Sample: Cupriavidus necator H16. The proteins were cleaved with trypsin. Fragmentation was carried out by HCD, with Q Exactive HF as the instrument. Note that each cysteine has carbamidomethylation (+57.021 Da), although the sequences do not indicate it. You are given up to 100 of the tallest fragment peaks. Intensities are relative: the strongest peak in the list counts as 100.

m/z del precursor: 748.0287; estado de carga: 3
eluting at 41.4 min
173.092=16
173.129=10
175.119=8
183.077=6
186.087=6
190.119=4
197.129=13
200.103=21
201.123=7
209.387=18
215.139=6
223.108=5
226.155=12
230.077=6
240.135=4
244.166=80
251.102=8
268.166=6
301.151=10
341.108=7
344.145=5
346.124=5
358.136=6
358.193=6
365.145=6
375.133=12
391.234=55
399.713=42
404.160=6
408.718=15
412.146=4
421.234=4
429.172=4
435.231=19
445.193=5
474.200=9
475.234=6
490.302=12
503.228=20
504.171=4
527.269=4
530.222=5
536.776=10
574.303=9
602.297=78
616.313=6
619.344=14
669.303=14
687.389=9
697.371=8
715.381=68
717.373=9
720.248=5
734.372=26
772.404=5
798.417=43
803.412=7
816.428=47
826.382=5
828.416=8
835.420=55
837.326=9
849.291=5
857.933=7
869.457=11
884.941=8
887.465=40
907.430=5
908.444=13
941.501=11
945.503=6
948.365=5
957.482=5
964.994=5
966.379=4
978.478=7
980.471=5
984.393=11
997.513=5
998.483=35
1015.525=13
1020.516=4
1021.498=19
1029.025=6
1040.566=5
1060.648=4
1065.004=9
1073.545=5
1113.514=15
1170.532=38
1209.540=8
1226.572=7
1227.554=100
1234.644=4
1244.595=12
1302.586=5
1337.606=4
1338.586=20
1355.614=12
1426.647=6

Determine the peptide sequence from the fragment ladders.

The precursor m/z of 748.0287 at charge 3+ translates to a neutral mass of 2241.064 Da.

y ladder, starting at 19.018 for water plus a proton, read from the C-terminus:
y2 244.166: +225.148 = a gap that may be K + P (this step gives no order)
y3 391.234: +147.068 = F
y4 490.302: +99.068 = V
y5 619.344: +129.042 = E
y6 734.372: +115.028 = possibly D
y7 835.420: +101.048 = T
y8 998.483: +163.063 = Y
y9 1113.514: +115.031 = D
y10 1170.532: +57.018 = G
y11 1227.554: +57.022 = G
y12 1355.614: +128.060 = Q
y13 1426.647: +71.033 = A
The last y ion falls 815.42 short of MH+, which corresponds to a gap of unknown composition

Here is the b series, read from the N-terminus and starting from a proton (1.007):
b? 404.160: +403.153 = a gap of unknown composition
b? 503.228: +99.068 = V
b? 602.297: +99.069 = V
b? 715.381: +113.084 = L/I
b? 816.428: +101.047 = T
b? 887.465: +71.037 = A
b? 1015.525: +128.060 = Q
b? 1244.595: +229.070 = a gap that may be D + N (this step gives no order)

From these steps alone: <403.153>VVLTAQGGDYT<115.028>EVF<225.148>. Each L may be isoleucine.

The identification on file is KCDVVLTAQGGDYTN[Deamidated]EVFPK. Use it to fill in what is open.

KC[Carbamidomethyl]D accounts for the 403.153 gap (calc. 403.153).
N[Deamidated] accounts for the 115.028 gap (calc. 115.027).
PK accounts for the 225.148 gap (calc. 225.148).
The whole peptide comes to 2241.062 Da, against 2241.064 measured.

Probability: 99%
Annotated peaks: int TA = 173.092, int QG = 186.087, int LT-H2O = 197.129, int AQ = 200.103, int LT = 215.139, y2-H2O = 226.155, int GGD = 230.077, y2 = 244.166, int TAQ = 301.151, int N[Deamidated]EV = 344.145, int TN[Deamidated]E = 346.124, int QGGD = 358.136, b6 2+ = 358.193, int CDV = 375.133, y3 = 391.234, b7-H2O 2+ = 399.713, b3 = 404.160, b7 2+ = 408.718, b8-H2O 2+ = 435.231, int TN[Deamidated]EV = 445.193, int CDVV = 474.200, a4 = 475.234, y4 = 490.302, b4 = 503.228, b10 2+ = 536.776, a5 = 574.303, b5 = 602.297, y5 = 619.344, y12-H2O 2+ = 669.303, a6 = 687.389, b6-H2O = 697.371, b6 = 715.381, y6 = 734.372, b7-H2O = 798.417, b7 = 816.428, y7 = 835.420, b8-H2O = 869.457, b8 = 887.465, y8-H2O = 980.471, b9-H2O = 997.513, y8 = 998.483, b9 = 1015.525, y9 = 1113.514, y10 = 1170.532, y11-H2O = 1209.540, y11 = 1227.554, b12 = 1244.595, y12-H2O = 1337.606, y12-NH3 = 1338.586, y12 = 1355.614, y13 = 1426.647